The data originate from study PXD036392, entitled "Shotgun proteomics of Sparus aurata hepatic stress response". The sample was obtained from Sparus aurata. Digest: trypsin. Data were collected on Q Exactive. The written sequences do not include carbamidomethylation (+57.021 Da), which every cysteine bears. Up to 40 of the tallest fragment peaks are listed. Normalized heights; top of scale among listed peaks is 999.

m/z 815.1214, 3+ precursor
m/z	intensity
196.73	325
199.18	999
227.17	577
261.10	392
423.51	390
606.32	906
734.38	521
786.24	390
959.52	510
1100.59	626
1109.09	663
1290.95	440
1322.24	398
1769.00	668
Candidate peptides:
- LIEAVTNLRDIALTSVQSSVSAR, about even
Observed mass: 2442.342 Da
Matched peaks:
- 199.18: a2
- 227.17: b2
- 606.32: y6
- 734.38: y7
- 959.52: y18^2
- 1100.59: y21-NH3^2
- 1109.09: y21^2